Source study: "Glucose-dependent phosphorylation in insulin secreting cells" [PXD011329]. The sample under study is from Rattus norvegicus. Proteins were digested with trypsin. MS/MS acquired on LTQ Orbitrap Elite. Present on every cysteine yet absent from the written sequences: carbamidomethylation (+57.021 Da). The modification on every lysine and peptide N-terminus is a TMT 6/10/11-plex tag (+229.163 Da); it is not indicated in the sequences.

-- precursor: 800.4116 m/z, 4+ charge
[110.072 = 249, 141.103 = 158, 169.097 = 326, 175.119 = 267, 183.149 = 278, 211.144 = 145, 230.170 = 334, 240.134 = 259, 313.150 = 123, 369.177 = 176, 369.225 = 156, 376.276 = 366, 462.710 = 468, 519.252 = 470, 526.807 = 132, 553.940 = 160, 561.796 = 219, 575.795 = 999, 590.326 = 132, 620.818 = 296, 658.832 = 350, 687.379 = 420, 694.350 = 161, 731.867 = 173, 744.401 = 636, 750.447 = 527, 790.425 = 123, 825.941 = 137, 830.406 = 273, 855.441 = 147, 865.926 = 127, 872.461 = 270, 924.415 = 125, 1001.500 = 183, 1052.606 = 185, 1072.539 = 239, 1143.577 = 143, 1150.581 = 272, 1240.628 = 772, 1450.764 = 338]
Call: RQS[Phospho]AGDLLPSAGQSAPLPAAEQGPGGTTVR
Certainty: very strong
PTMs: phosphorylation on S3 | Monoisotopic mass: 3197.6033 Da | Mass error: +4.4 ppm | Cleavages seen: 14 of 29 | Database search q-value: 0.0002 | Protein match: TBC1 domain family member 12 (Tbc1d12, M0R7T9) | Residues whose order the peaks leave open: R1-D6, P9-G12, Q13-A15, P16-L17, G25-V29
Annotated peaks: 175.12 is y1 +R; 590.33 is y6; 687.38 is y7 +P; 744.40 is y8 +G; 872.46 is y9 +Q; 1001.50 is y10 +E; 1072.54 is y11 +A; 1143.58 is y12 +A; 1240.63 is y13 +P; 620.82 is y13^2; 1450.76 is y15 +PL; 924.42 is b6; 462.71 is b6^2; 519.25 is b7^2 +L; 1150.58 is b8 +L; 575.80 is b8^2; 731.87 is b12^2; 1052.61 is b8-H3PO4; 526.81 is b8-H3PO4^2; 658.83 is b10-H2O^2; 694.35 is b11-H2O^2; 790.43 is b14-H3PO4^2; 830.41 is b14-H2O^2; 825.94 is b15-H3PO4^2; 865.93 is b15-H2O^2; 141.10 is int(AP-CO); 169.10 is int(AP); 183.15 is int(LP-CO); 211.14 is int(LP); 240.13 is int(PAA); 313.15 is int(PSAG); 369.18 is int(PAAE); 230.17 is intact tag